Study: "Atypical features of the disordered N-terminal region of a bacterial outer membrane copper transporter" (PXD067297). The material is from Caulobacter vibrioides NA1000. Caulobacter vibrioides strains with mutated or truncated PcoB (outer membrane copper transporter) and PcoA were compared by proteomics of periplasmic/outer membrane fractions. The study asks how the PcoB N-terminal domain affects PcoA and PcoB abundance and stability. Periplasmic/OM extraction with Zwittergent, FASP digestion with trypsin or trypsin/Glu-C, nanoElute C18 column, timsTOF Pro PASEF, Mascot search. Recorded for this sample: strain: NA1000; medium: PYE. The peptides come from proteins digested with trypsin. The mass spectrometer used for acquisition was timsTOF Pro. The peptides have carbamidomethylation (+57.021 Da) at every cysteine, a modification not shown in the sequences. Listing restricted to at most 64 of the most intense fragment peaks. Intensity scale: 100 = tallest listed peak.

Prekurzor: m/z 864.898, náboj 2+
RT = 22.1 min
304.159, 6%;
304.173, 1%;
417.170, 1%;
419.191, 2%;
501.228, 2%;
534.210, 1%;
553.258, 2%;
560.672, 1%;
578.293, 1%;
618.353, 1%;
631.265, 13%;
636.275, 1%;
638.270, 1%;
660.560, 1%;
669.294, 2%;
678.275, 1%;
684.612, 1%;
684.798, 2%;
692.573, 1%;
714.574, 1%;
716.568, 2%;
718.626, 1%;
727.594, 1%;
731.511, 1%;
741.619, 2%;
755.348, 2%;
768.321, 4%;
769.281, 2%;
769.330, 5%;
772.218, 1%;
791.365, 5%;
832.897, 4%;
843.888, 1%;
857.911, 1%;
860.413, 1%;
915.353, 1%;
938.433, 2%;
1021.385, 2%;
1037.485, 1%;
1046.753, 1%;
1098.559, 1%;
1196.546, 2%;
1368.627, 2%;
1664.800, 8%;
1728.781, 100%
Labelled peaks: 304.159 -> y2 +ER | 534.210 -> y4 +DD | 631.265 -> y5 +P | 768.321 -> y6 +H | 938.433 -> y8 +AV | 1037.485 -> y9 +V | 419.191 -> b4 | 791.365 -> b8 | 1728.781 -> precursor
Proposed sequence: TM[Oxidation]LGDTGVAVHPDDER
Estimated probability: 85%
Modified residues: oxidation on M2; Calculated mass: 1727.7785 Da; Cleavages seen: 7 of 15; Species: Caulobacter vibrioides